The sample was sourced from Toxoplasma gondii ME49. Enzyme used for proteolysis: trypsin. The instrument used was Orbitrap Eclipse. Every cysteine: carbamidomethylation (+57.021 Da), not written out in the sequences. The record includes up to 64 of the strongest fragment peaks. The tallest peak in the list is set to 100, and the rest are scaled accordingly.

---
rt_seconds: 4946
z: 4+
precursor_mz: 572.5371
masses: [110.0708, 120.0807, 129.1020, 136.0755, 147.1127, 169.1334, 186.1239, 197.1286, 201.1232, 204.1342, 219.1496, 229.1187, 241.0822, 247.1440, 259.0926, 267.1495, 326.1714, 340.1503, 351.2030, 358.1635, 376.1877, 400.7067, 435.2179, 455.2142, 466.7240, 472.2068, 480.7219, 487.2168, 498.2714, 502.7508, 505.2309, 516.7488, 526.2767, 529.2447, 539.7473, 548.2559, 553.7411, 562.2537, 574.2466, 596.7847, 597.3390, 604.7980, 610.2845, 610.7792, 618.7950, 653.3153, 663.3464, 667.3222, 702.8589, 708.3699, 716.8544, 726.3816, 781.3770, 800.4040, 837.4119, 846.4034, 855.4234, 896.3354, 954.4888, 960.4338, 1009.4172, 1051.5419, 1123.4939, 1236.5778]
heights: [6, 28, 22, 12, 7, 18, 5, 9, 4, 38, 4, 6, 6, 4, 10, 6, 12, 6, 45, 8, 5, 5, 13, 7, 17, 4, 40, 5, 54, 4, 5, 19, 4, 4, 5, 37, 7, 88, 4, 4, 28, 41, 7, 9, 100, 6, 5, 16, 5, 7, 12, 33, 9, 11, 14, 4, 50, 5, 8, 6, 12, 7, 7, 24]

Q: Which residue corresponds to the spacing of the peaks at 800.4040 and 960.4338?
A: Between the peaks lies a gap of 160.0298, matching cysteine (C) with carbamidomethylation, for which the residue mass is 160.0306.

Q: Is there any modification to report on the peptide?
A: No, nothing to report.

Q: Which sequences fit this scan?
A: KVSNAYHCYLPVEEVFFGK [confident, 99%]

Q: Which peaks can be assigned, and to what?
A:
mz,ion
110.0708,immonium H
120.0807,immonium F
129.1020,y1-H2O
136.0755,immonium Y
147.1127,y1
169.1334,PV-CO internal
186.1239,y2-H2O
197.1286,PV internal
201.1232,VE-CO internal
204.1342,y2
219.1496,VF-CO internal
229.1187,VE internal
241.0822,EE-H2O internal
247.1440,VF internal
259.0926,EE internal
326.1714,PVE internal
340.1503,VEE-H2O internal
351.2030,y3
358.1635,VEE internal
376.1877,EVF internal
400.7067,b7++
455.2142,PVEE internal
472.2068,b8-NH3++
480.7219,b8++
498.2714,y4
505.2309,EEVF internal
526.2767,y9++
553.7411,b9-NH3++
562.2537,b9++
574.2466,HCYL internal
597.3390,y5
610.2845,b10-NH3++
618.7950,b10++
663.3464,b6
667.3222,b11++
708.3699,y6-H2O
716.8544,b12++
726.3816,y6
781.3770,b13++
800.4040,b7
837.4119,y7-H2O
855.4234,y7
954.4888,y8
960.4338,b8
1051.5419,y9
1123.4939,b9
1236.5778,b10

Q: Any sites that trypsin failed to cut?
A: Cleavage was missed after K1, for a total of 1.

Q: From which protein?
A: Rhoptry kinase family protein ROP40 (Incomplete catalytic triad) (ROP40, S8G8N6), residues 288 to 306.

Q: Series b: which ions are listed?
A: b6, b7, b8, b9, b10, b11, b12 and b13.

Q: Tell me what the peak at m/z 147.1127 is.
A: For m/z 147.1127, the assignment is y1: the last residue (K), charge 1+.